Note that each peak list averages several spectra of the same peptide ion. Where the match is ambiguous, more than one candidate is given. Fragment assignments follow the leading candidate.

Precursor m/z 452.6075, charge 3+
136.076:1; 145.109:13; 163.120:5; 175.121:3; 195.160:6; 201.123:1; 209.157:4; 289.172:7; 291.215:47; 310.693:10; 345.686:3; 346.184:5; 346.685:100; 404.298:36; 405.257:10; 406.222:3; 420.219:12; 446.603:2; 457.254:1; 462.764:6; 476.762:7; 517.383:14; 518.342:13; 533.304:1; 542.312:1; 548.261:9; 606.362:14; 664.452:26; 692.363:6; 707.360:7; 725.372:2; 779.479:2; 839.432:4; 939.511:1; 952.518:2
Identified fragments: y1 +K[iTRAQ4plex] = 291.215 | y2 +I = 404.298 | y3 +L = 517.383 | y4 +F = 664.452 | y5 +D = 779.479 | y6 +C[Carbamidomethyl] = 939.511 | b1++ +[iTRAQ4plex]-K[iTRAQ4plex] = 209.157 | b2++ +C[Carbamidomethyl] = 289.172 | b3 +D = 692.363 | b3++ = 346.685 | b4 +F = 839.432 | b4++ = 420.219 | b5 +L = 952.518 | b5++ = 476.762 | b6++ +I = 533.304 | parent-H2O+++ = 446.603 | cleaved tag = 145.109
Best candidate: [iTRAQ4plex]-K[iTRAQ4plex]C[Carbamidomethyl]DFLIK[iTRAQ4plex]
Chance of being right: 99%
PTMs: an iTRAQ 4-plex tag on the N-terminus, an iTRAQ 4-plex tag on K1, carbamidomethylation on C2 and an iTRAQ 4-plex tag on K7; Formula: C54[13C]9H106N13[15N]3O14S; Intensity explained: 74%; Backbone bonds with an ion: 6 of 6; Stretches of unproven order: none

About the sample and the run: Sample source (organism): Plasmodium falciparum. The method of fragmentation was HCD.